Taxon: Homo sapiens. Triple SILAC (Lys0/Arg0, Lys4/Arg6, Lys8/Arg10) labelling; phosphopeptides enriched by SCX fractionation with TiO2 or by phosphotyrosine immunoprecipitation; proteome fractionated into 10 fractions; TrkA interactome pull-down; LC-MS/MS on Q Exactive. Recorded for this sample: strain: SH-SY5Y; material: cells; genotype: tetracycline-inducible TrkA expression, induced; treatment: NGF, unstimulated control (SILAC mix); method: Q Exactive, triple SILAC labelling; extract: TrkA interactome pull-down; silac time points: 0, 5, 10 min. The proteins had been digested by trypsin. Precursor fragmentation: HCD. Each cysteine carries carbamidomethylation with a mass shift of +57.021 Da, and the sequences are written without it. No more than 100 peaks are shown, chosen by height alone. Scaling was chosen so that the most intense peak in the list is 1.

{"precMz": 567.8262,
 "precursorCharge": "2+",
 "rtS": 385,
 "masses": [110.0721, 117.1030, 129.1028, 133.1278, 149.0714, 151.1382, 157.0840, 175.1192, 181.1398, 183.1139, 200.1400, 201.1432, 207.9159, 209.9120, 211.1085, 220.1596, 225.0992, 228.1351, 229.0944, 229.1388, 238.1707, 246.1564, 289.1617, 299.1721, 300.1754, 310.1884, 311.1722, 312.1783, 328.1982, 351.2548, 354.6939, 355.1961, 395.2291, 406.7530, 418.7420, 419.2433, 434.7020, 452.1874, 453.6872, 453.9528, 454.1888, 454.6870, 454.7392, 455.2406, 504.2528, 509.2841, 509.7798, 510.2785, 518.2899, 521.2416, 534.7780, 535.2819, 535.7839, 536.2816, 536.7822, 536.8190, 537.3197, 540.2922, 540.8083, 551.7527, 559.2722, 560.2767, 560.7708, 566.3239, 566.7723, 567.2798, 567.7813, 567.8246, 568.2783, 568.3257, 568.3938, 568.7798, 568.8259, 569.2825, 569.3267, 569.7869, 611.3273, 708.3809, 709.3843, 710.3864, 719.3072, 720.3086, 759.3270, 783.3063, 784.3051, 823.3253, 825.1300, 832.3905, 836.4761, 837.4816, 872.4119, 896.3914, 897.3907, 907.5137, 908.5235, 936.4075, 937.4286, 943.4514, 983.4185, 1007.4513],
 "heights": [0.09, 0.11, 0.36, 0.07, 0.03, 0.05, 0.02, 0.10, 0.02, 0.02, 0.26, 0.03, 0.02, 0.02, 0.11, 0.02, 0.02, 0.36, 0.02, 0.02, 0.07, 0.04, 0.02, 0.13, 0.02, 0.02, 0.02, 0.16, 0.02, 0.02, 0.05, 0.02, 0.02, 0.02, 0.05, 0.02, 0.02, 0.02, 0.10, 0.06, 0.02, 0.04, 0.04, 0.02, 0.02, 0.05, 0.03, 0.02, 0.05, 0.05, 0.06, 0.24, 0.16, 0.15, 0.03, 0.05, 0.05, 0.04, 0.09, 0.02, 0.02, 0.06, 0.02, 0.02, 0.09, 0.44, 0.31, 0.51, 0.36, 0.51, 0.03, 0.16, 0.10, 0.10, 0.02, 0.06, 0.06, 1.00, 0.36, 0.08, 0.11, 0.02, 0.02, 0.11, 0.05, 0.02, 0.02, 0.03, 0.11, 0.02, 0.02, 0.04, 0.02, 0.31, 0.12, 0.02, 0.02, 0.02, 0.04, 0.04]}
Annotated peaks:
708.38 → y6
567.82 → prec++
568.33 → prec++ 13C
228.14 → b2
709.38 → y6 13C
907.51 → y8
200.14 → a2
312.18 → y2
299.17 → b3
908.52 → y8 13C
836.48 → y7
211.11 → b2-NH3
175.12 → y1
568.83 → prec++ 13C2
110.07 → H immonium
710.39 → y6 13C2
611.33 → y5
518.29 → y9++
354.69 → y6++
418.74 → y7++
509.28 → y9-H2O++
540.29 → y4
201.14 → a2 13C
229.14 → b2 13C
328.20 → internal QAK
355.20 → y6++ 13C
837.48 → y7 13C
419.24 → y7++ 13C
300.18 → b3 13C
569.33 → prec++ 13C3
Candidate: VQAKPAVEHR (confidence 0.99)
Elemental formula: C49H83N17O14
Monoisotopic mass: 1133.6305 Da
Precursor mass error: +6.4 ppm
Cleavages seen: 8 of 9
Source protein: TELO2-interacting protein 1 homolog (TTI1, O43156)
Species: Homo sapiens